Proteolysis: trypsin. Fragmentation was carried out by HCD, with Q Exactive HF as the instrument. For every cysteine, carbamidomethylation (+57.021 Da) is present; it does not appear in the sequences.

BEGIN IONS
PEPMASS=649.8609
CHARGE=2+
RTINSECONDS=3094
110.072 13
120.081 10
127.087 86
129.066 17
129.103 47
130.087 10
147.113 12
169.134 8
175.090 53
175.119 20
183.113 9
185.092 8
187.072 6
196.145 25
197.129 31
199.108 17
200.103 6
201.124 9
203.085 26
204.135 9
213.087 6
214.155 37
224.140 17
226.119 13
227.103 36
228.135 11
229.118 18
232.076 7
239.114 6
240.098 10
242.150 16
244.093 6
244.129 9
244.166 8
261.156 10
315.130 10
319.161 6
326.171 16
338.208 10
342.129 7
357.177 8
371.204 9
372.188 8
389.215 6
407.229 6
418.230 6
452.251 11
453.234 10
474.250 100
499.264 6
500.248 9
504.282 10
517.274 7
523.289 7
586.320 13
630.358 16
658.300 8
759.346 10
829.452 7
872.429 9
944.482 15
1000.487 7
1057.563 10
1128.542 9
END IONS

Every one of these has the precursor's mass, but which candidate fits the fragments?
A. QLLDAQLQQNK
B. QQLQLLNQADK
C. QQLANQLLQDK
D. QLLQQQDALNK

A. How many b and y ions match? 9 for A, 1 for B, 1 for C and 5 for D.

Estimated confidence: 99%
Ions assigned: {"y1-H2O": 129.103, "y1-NH3": 130.087, "y1": 147.113, "a2": 214.155, "b2-H2O": 224.140, "b2": 242.150, "y2-NH3": 244.129, "y2": 261.156, "int. DAQ": 315.130, "b3-NH3": 338.208, "y3-H2O": 371.204, "y3-NH3": 372.188, "y3": 389.215, "b4-H2O": 452.251, "b4-NH3": 453.234, "y4-H2O": 499.264, "y4-NH3": 500.248, "y4": 517.274, "b5-H2O": 523.289, "y5": 630.358, "y7": 829.452, "y8": 944.482, "y9": 1057.563}